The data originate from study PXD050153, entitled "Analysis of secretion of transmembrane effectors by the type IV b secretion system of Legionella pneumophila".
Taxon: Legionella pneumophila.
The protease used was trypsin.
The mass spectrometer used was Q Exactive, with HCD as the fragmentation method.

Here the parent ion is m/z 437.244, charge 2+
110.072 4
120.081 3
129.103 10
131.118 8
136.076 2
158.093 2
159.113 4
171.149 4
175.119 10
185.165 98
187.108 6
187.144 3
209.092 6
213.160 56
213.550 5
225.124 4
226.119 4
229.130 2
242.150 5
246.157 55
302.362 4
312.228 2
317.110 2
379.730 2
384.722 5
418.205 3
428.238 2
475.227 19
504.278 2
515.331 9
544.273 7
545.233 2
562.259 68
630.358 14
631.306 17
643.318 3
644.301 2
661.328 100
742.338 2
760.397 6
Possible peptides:
1. LVVSGGDAR - 99%
Molecular formula: C36H64N12O13 | Intensity explained: 79% | Neutral mass: 872.473 Da | Order not shown by the fragments: G6-D7
Annotation: 175.119 -> y1, 246.157 -> y2, 418.205 -> y4, 475.227 -> y5, 562.259 -> y6, 661.328 -> y7, 760.397 -> y8, 213.160 -> b2, 312.228 -> b3, 158.093 -> y1-NH3, 229.130 -> y2-NH3, 545.233 -> y6-NH3, 643.318 -> y7-H2O, 644.301 -> y7-NH3, 185.165 -> a2, 428.238 -> parent-H2O^2+, 159.113 -> int VS-CO, 187.108 -> int VS, 317.110 -> int SGGD